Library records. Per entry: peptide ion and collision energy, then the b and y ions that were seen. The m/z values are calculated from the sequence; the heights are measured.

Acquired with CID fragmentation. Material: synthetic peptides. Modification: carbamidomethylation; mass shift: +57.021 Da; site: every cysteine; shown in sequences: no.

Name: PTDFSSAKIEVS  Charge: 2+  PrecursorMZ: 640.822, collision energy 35
199.1077 5 b2
205.1183 5 y2
314.1347 57 b3
334.1609 2 y3
410.7242 2 y8++
417.7032 2 b8++
447.2449 3 y4
461.2031 22 b4
474.2453 8 b9++
484.2584 6 y9++
538.7666 55 b10++
541.7719 22 y10++
548.2351 21 b5
575.3399 17 y5
588.3008 100 b11++
592.2957 4 y11++
646.3770 4 y6
706.3043 37 b7
733.4091 20 y7
820.4411 30 y8
834.3992 18 b8
947.4833 19 b9
967.5095 74 y9
1076.5259 43 b10
1082.5364 26 y10
1175.5942 7 b11
1183.5841 8 y11

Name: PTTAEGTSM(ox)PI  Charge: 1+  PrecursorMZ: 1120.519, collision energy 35
371.1925 4 b4
376.1901 4 y3
500.2351 20 b5
557.2566 16 b6
621.2913 16 y6
658.3043 24 b7
745.3363 20 b8
750.3339 16 y7
821.3710 12 y8
892.3717 100 b9
922.4186 10 y9
989.4244 6 b10

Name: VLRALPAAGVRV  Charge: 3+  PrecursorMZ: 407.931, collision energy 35
118.0863 2 y1
137.5973 2 y2++
185.1341 8 b3++
187.1315 8 y3++
213.1598 4 b2
215.6423 5 y4++
220.6526 2 b4++
251.1608 23 y5++
274.1874 4 y2
277.1947 14 b5++
286.6794 1 y6++
325.7210 37 b6++
335.2057 94 y7++
361.2396 57 b7++
369.2609 18 b3
373.2558 19 y3
391.7478 17 y8++
396.7581 100 b8++
425.2689 14 b9++
427.2664 2 y9++
430.2773 94 y4
440.2980 4 b4
474.8031 4 b10++
501.3144 54 y5
505.3169 69 y10++
552.8536 15 b11++
553.3820 57 b5
561.8589 8 y11++
572.3515 22 y6
669.4042 13 y7
721.4719 18 b7

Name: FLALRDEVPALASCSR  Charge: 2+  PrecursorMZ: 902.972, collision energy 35
261.1598 2 b2
332.1969 4 b3
422.1816 4 y3
445.2809 2 b4
472.7636 1 b8++
480.7502 2 y9++
509.2137 7 y4
545.2715 2 y10++
556.8086 6 b10++
580.2508 12 y5
601.3820 15 b5
602.7850 13 y11++
613.3506 4 b11++
648.8691 3 b12++
680.8355 7 y12++
692.3852 3 b13++
693.3348 7 y6
716.4090 49 b6
737.3776 7 y13++
764.3719 6 y7
772.8961 11 y14++
815.9165 5 b15++
829.4382 12 y15++
845.4516 69 b7
861.4247 100 y8
944.5200 46 b8
960.4931 58 y9
1041.5728 4 b9
1089.5358 46 y10
1112.6099 17 b10
1204.5626 44 y11
1225.6940 20 b11
1296.7311 21 b12
1383.7631 10 b13
1543.7937 3 b14
1544.7849 2 y14
1630.8258 7 b15
1657.8690 2 y15

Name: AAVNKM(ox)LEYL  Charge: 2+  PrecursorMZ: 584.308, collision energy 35
242.1499 2 b3
295.1652 33 y2
356.1928 2 b4
424.2078 3 y3
437.2286 6 b8++
484.2878 2 b5
513.2704 19 y8++
518.7603 100 b9++
537.2919 2 y4
548.7890 2 y9++
631.3232 2 b6
684.3273 1 y5
744.4073 11 b7
812.4222 3 y6
873.4499 60 b8
926.4652 8 y7
1025.5336 2 y8
1036.5132 6 b9

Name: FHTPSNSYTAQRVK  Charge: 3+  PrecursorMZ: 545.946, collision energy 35
246.1812 3 y2
285.1346 41 b2
301.1927 1 y5++
351.7165 4 y6++
386.1823 9 b3
402.2823 2 y3
433.2481 2 y7++
467.7063 2 b8++
476.7642 2 y8++
483.2350 1 b4
518.2302 5 b9++
530.3409 7 y4
533.7856 32 y9++
577.3016 1 y10++
601.3780 8 y5
625.8280 68 y11++
676.3519 100 y12++
684.3100 1 b6
702.4257 11 y6
744.8813 1 y13++
745.3628 5 b13++
865.4890 1 y7

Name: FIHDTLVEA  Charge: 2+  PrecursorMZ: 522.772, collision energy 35
219.0975 15 y2
318.1660 5 y3
398.2187 2 b3
413.7265 10 b7++
478.2478 100 b8++
513.2456 21 b4
614.2933 1 b5
727.3774 13 b6
826.4457 78 b7
955.4883 6 b8

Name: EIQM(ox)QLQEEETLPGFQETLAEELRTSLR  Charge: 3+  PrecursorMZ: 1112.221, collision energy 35
644.8646 1 y11++
646.2865 1 b5
709.3859 2 y12++
759.3705 1 b6
773.4152 4 y13++
846.9494 2 y14++
874.5105 1 y7
875.4601 3 y15++
887.4291 2 b7
923.9865 100 y16++
980.5286 13 y17++
1003.5531 1 y8
1016.4717 2 b8
1031.0524 12 y18++
1074.5902 2 y9
1095.5737 8 y19++
1145.5143 1 b9
1160.0950 10 y20++
1224.6163 14 y21++
1274.5569 2 b10
1288.7219 14 y11
1345.1876 9 y23++
1375.6046 3 b11
1409.2169 2 y24++
1482.7346 5 y25++
1488.6886 4 b12
1546.7639 2 y26++

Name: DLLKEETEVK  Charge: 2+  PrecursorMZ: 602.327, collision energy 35
229.1183 28 b2
246.1812 21 y2
300.1736 3 b5++
303.1607 3 y5++
342.2024 18 b3
364.6949 3 b6++
367.6820 6 y6++
375.2238 9 y3
415.2187 9 b7++
431.7295 20 y7++
470.2973 17 b4
476.2715 21 y4
479.7400 18 b8++
488.2715 63 y8++
529.2742 34 b9++
544.8135 100 y9++
605.3141 5 y5
728.3825 24 b6
734.3567 62 y6
829.4302 29 b7
862.4517 48 y7
958.4728 22 b8
975.5357 21 y8
1057.5411 38 b9